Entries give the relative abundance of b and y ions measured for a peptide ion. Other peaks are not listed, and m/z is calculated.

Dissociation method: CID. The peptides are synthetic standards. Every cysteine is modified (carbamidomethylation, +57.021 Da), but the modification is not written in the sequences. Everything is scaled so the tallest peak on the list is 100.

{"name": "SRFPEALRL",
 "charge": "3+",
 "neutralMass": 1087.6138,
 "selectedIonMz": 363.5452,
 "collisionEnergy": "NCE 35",
 "peaks": [[472.324, 100, "y4"], [309.156, 93, "b5^2"], [344.674, 79, "b6^2"], [401.287, 60, "y3"], [391.209, 34, "b3"], [236.666, 27, "y4^2"], [244.140, 26, "b2"], [479.267, 17, "b8^2"], [617.304, 15, "b5"], [349.713, 14, "y6^2"], [288.203, 12, "y2"], [423.248, 11, "y7^2"], [601.367, 8, "y5"], [201.147, 5, "y3^2"], [132.102, 4, "y1"], [488.262, 3, "b4"], [688.341, 2, "b6"], [196.108, 1, "b3^2"]]}

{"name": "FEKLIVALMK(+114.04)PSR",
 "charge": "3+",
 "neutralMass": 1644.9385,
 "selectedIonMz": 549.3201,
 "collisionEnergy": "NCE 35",
 "peaks": [[359.204, 100, "y3"], [601.342, 52, "y4"], [732.382, 51, "y5"], [644.378, 48, "b10^2"], [523.309, 39, "b9^2"], [685.421, 36, "y11^2"], [801.487, 27, "b7"], [366.695, 25, "y5^2"], [423.237, 25, "y6^2"], [914.571, 24, "b8"], [730.450, 23, "b6"], [631.381, 16, "b5"], [457.789, 15, "b8^2"], [458.755, 15, "y7^2"], [301.174, 11, "y4^2"], [401.247, 11, "b7^2"], [508.289, 10, "y8^2"], [518.297, 10, "b4"], [845.466, 8, "y6"], [1045.611, 8, "b9"], [621.374, 7, "y10^2"], [749.942, 7, "y12^2"], [916.503, 7, "y7"], [277.118, 6, "b2"], [692.905, 6, "b11^2"], [175.119, 5, "y1"], [405.213, 4, "b3"], [564.832, 4, "y9^2"], [736.421, 4, "b12^2"], [262.151, 3, "y2"], [259.652, 2, "b4^2"], [316.194, 2, "b5^2"], [180.106, 1, "y3^2"], [203.110, 1, "b3^2"]]}

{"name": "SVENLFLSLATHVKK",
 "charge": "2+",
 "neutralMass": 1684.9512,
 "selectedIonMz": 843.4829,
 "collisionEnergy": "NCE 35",
 "peaks": [[1143.688, 100, "y10"], [883.536, 76, "y8"], [996.620, 69, "y9"], [750.433, 57, "y13^2"], [685.911, 38, "y12^2"], [683.420, 34, "y6"], [1411.758, 31, "b13"], [796.504, 28, "y7"], [612.383, 25, "y5"], [803.430, 24, "b7"], [543.277, 21, "b5"], [572.348, 21, "y10^2"], [799.967, 21, "y14^2"], [511.335, 15, "y4"], [770.430, 13, "b14^2"], [1256.772, 13, "y11"], [1539.853, 13, "b14"], [430.193, 10, "b4"], [628.890, 10, "y11^2"], [1074.583, 10, "b10"], [1312.690, 10, "b12"], [498.814, 9, "y9^2"], [690.346, 9, "b6"], [374.276, 7, "y3"], [1370.815, 7, "y12"], [275.208, 6, "y2"], [442.272, 6, "y8^2"], [656.848, 6, "b12^2"], [706.383, 6, "b13^2"], [890.462, 4, "b8"], [1003.546, 4, "b9"], [1175.631, 4, "b11"], [1499.858, 4, "y13"], [398.756, 3, "y7^2"], [316.150, 1, "b3"]]}

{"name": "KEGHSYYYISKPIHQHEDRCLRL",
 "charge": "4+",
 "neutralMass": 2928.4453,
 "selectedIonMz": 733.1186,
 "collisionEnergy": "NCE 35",
 "peaks": [[787.404, 100, "y12^2"], [894.968, 31, "y14^2"], [934.457, 30, "y22^3"], [891.443, 19, "y21^3"], [951.510, 10, "y15^2"], [826.750, 9, "y19^3"], [702.321, 8, "b6"], [851.452, 8, "y13^2"], [1141.531, 8, "b9"], [525.272, 7, "y12^3"], [682.336, 6, "y10^2"], [1033.042, 6, "y16^2"], [359.213, 5, "y5^2"], [514.727, 5, "b8^2"], [571.269, 5, "b9^2"], [678.833, 5, "b11^2"], [689.030, 5, "y16^3"], [1028.447, 5, "b8"], [1228.563, 5, "b10"], [614.785, 4, "b10^2"], [872.436, 4, "y20^3"], [1107.024, 4, "b18^2"], [416.727, 3, "y6^2"], [567.970, 3, "y13^3"], [596.981, 3, "y14^3"], [634.676, 3, "y15^3"], [717.419, 3, "y5"], [852.431, 3, "b14^2"], [865.384, 3, "b7"], [1114.573, 3, "y17^2"], [1196.105, 3, "y18^2"], [433.196, 2, "b7^2"], [452.225, 2, "b4"], [613.807, 2, "y9^2"], [743.385, 2, "y17^3"], [797.739, 2, "y18^3"], [1049.511, 2, "b17^2"], [1239.621, 2, "y19^2"], [539.257, 1, "b5"], [568.623, 1, "b14^3"]]}

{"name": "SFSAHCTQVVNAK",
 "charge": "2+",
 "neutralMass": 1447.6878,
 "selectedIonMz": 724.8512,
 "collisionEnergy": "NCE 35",
 "peaks": [[919.467, 100, "y8"], [528.766, 69, "y9^2"], [607.801, 59, "y11^2"], [1117.510, 52, "b10"], [1018.441, 45, "b9"], [530.236, 41, "b5"], [1056.526, 41, "y9"], [759.436, 37, "y7"], [431.261, 26, "y4"], [332.193, 25, "y3"], [690.266, 20, "b6"], [564.285, 19, "y10^2"], [1231.552, 19, "b11"], [651.798, 17, "b12^2"], [1302.590, 16, "b12"], [681.335, 11, "y12^2"], [658.388, 10, "y6"], [791.314, 9, "b7"], [1214.595, 9, "y11"], [1127.563, 8, "y10"], [616.280, 6, "b11^2"], [235.108, 5, "b2"], [509.724, 5, "b9^2"], [559.258, 5, "b10^2"], [218.150, 3, "y2"], [322.140, 2, "b3"], [396.161, 2, "b7^2"], [460.190, 1, "b8^2"]]}

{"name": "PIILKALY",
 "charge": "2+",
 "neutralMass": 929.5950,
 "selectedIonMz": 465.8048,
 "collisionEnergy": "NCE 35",
 "peaks": [[720.465, 100, "y6"], [211.144, 38, "b2"], [607.381, 27, "y5"], [749.528, 15, "b7"], [324.228, 13, "b3"], [437.312, 13, "b4"], [375.268, 12, "b7^2"], [360.736, 9, "y6^2"], [494.297, 9, "y4"], [182.081, 8, "y1"], [833.549, 7, "y7"], [295.165, 4, "y2"], [636.444, 4, "b6"], [565.407, 3, "b5"], [318.726, 1, "b6^2"], [366.202, 1, "y3"]]}

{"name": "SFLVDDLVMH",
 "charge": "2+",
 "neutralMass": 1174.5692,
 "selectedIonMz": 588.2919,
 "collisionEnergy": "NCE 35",
 "peaks": [[729.324, 100, "y6"], [828.392, 88, "y7"], [941.476, 80, "y8"], [348.192, 50, "b3"], [235.108, 37, "b2"], [471.242, 29, "y8^2"], [447.260, 28, "b4"], [386.186, 18, "y3"], [614.297, 13, "y5"], [790.398, 12, "b7"], [562.287, 10, "b5"], [499.270, 6, "y4"], [544.776, 6, "y9^2"], [889.467, 6, "b8"], [287.117, 5, "y2"], [677.314, 3, "b6"], [1020.507, 2, "b9"], [414.700, 1, "y7^2"]]}

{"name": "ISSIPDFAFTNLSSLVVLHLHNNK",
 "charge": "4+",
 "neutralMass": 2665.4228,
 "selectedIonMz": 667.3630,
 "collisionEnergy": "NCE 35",
 "peaks": [[756.071, 100, "y20^3"], [613.319, 32, "b6"], [680.888, 25, "y12^2"], [794.452, 21, "y14^2"], [844.976, 21, "y15^2"], [918.510, 19, "y16^2"], [737.430, 10, "y13^2"], [563.653, 7, "y15^3"], [637.372, 7, "y11^2"], [851.787, 5, "y23^3"], [954.029, 4, "y17^2"], [1133.603, 4, "y20^2"], [401.239, 3, "b4"], [636.355, 3, "y17^3"], [760.388, 3, "b7"], [831.425, 3, "b8"], [529.970, 2, "y14^3"], [537.314, 2, "y9^2"], [593.856, 2, "y10^2"], [1193.584, 2, "b11"], [685.378, 1, "y18^3"]]}

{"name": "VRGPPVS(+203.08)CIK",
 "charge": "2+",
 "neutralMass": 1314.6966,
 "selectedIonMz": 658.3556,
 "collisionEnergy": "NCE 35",
 "peaks": [[1060.534, 100, "y8"], [606.372, 85, "b6"], [1169.598, 69, "b9"], [507.304, 59, "b5"], [256.177, 56, "b2"], [1056.514, 34, "b8"], [420.228, 31, "y3"], [710.339, 26, "y4"], [260.197, 22, "y2"], [313.198, 18, "b3"], [1003.513, 17, "y7"], [896.484, 14, "b7"], [608.821, 10, "y9^2"], [585.303, 4, "b9^2"], [906.460, 4, "y6"], [254.156, 3, "b5^2"], [303.690, 3, "b6^2"], [405.207, 3, "y5^2"], [410.251, 3, "b4"], [530.771, 1, "y8^2"]]}

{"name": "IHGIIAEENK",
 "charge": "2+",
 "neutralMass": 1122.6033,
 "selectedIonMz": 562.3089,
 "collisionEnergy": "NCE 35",
 "peaks": [[873.468, 100, "y8"], [505.767, 59, "y9^2"], [251.150, 33, "b2"], [703.362, 20, "y6"], [421.256, 10, "b4"], [590.278, 10, "y5"], [863.462, 9, "b8"], [534.340, 8, "b5"], [308.172, 7, "b3"], [261.156, 6, "y2"], [734.420, 5, "b7"], [816.446, 5, "y7"], [605.377, 4, "b6"], [390.198, 3, "y3"], [519.241, 3, "y4"], [977.505, 2, "b9"]]}

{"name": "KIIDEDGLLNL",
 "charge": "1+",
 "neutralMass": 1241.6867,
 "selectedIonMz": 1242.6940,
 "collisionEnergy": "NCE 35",
 "peaks": [[997.556, 100, "b9"], [1111.599, 63, "b10"], [884.472, 59, "b8"], [714.367, 42, "b6"], [470.297, 10, "b4"], [771.388, 9, "b7"], [599.340, 6, "b5"], [773.404, 6, "y7"], [355.270, 2, "b3"], [529.334, 2, "y5"], [1001.515, 2, "y9"]]}

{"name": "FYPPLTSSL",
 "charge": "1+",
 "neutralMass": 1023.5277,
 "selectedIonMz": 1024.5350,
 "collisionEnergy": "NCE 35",
 "peaks": [[714.403, 100, "y7"], [893.440, 5, "b8"], [719.376, 4, "b6"], [806.408, 4, "b7"], [617.350, 2, "y6"], [618.329, 2, "b5"]]}

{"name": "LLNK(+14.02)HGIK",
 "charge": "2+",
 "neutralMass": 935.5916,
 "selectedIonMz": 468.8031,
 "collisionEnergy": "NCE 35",
 "peaks": [[790.493, 100, "b7"], [395.750, 46, "b7^2"], [710.431, 43, "y6"], [355.719, 33, "y6^2"], [412.261, 33, "y7^2"], [339.208, 22, "b6^2"], [620.388, 22, "b5"], [677.409, 22, "b6"], [317.218, 19, "y3"], [454.277, 18, "y4"], [242.168, 15, "b4^2"], [227.175, 13, "b2"], [147.113, 12, "y1"], [483.329, 12, "b4"], [596.388, 9, "y5"], [260.197, 6, "y2"], [341.218, 5, "b3"], [823.515, 4, "y7"], [310.698, 2, "b5^2"], [227.642, 1, "y4^2"]]}

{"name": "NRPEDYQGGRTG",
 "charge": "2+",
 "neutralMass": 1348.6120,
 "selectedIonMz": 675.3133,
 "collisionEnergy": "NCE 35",
 "peaks": [[612.274, 100, "b5"], [738.353, 98, "y7"], [1079.475, 45, "y10"], [587.273, 26, "b10^2"], [853.380, 15, "y8"], [271.151, 10, "b2"], [637.797, 10, "b11^2"], [497.247, 9, "b4"], [540.241, 9, "y10^2"], [618.292, 8, "y11^2"], [903.396, 8, "b7"], [447.231, 6, "y5"], [480.712, 3, "b8^2"], [575.290, 3, "y6"], [775.337, 3, "b6"], [960.417, 2, "b8"], [1017.438, 2, "b9"], [982.422, 1, "y9"]]}